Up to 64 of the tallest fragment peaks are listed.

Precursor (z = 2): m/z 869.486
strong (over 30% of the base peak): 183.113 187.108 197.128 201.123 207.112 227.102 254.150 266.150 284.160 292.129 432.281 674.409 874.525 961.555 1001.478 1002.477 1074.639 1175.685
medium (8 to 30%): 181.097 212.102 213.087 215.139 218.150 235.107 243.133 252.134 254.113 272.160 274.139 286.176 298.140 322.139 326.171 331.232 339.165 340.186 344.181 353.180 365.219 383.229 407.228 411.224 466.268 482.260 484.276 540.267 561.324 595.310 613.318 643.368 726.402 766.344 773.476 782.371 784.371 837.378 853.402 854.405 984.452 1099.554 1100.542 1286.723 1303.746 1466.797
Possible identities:
* LSAYQTLSTVLETLAK, probability 0.99
Formula: C78H132N18O26; Theoretical neutral mass: 1736.9560 Da; Intensity explained: 41%; Bond coverage: 13 of 15; From protein: Isoleucine--tRNA ligase (ileS, Q8KFL5); Protein's organism: Chlorobaculum tepidum; Precursor neutral mass: 1736.957 Da; Stretches of unproven order: L1-S2, A15-K16
Annotation: y2 (218.150); y3 (331.232); y4 (432.281); y5 (561.324); y6 (674.409); y7 (773.476); y8 (874.525); y9 (961.555); y10 (1074.639); y11 (1175.685); y12 (1303.746); y13 (1466.797); b2 (201.123); b3 (272.160); y12-NH3 (1286.723); y12-H2O^2 (643.368); b2-H2O (183.113); b3-H2O (254.150); int(TLA) (286.176); int(SAY) (322.139); int(LET-H2O) (326.171); int(LET) (344.181)

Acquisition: Source organism: Chlorobaculum tepidum TLS. Sample conditions: material: whole cell lysate; time: 40 hours post incubation. Protease: trypsin. MS/MS fragmentation: HCD.